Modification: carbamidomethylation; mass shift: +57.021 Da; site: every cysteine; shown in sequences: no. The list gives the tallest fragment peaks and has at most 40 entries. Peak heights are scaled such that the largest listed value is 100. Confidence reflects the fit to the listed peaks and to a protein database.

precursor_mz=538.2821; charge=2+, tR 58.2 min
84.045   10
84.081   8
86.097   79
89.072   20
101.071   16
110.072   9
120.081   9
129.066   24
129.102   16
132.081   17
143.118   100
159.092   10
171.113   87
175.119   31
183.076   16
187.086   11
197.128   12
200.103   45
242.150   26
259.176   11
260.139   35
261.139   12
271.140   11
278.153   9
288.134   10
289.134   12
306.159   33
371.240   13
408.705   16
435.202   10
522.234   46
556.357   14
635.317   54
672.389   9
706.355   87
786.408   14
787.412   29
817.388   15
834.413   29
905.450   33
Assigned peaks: 143.118 = a2; 171.113 = b2; 706.355 = y6; 86.097 = imm(L/I); 635.317 = y5; 522.234 = y4; 200.103 = int(AQ); 905.450 = y8; 306.159 = y2; 175.119 = y1; 834.413 = y7; 242.150 = b3; 101.071 = imm(Q); 408.705 = y7-H2O++; 817.388 = y7-NH3; 289.134 = y2-NH3; 271.140 = int(AQA); 84.045 = imm(E-H2O); 435.202 = y3
Sequence: GLAQALSEMR
Chance of being right: 99%
Modifications: none
Chemical formula: C44H78N14O15S
Monoisotopic mass: 1074.5492 Da
Mass error: +0.4 ppm
Matched intensity: 71%
Bond coverage: 8 of 9
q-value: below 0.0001
Protein: Xaa-Pro aminopeptidase (pepP, Q1DAR8)
Protein's organism: Myxococcus xanthus
Order taken from the database: G1-L2

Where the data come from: Derived from Myxococcus xanthus DK 1622. The sample: strain: DK1622 derivative. Proteins were cut into peptides with trypsin. The spectra were recorded on Q Exactive.